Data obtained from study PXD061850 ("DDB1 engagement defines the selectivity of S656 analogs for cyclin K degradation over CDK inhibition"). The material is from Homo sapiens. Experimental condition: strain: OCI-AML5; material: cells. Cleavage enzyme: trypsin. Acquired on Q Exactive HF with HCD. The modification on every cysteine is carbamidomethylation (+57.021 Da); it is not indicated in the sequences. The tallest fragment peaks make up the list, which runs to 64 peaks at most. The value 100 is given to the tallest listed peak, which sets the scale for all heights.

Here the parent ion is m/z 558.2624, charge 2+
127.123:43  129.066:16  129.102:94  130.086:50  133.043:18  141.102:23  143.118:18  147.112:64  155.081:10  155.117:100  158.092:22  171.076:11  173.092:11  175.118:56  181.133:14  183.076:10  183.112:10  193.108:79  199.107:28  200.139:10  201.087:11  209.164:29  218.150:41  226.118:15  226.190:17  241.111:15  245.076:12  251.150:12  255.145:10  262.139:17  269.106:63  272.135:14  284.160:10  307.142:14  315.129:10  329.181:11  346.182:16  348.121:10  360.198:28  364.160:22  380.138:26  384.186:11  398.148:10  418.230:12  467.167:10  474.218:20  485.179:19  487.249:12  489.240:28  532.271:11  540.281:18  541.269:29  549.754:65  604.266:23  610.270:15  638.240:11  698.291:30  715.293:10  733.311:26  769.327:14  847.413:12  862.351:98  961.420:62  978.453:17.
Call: HMESVNAEAK
Confidence: 0.99
Modified residues: none
Elemental formula: C45H74N14O17S
Mass error: +2.3 ppm
Share of listed intensity explained: 36%
Bond coverage: 9 of 9
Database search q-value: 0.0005
Protein: Rho GTPase-activating protein 4 (ARHGAP4, P98171)
Position in protein: 175-184
Taxon: Homo sapiens
Observed mass: 1114.510 Da
Termini: one end was not made by the enzyme
Assigned peaks: 129.10 = y1-H2O; 130.09 = y1-NH3; 147.11 = y1; 200.14 = y2-H2O; 218.15 = y2; 241.11 = a2; 269.11 = b2; 315.13 = int NAE; 329.18 = y3-H2O; 348.12 = int MES; 380.14 = b3-H2O; 398.15 = b3; 418.23 = y4; 467.17 = b4-H2O; 485.18 = b4; 532.27 = y5; 698.29 = b6; 769.33 = b7; 847.41 = y8; 961.42 = y9-NH3; 978.45 = y9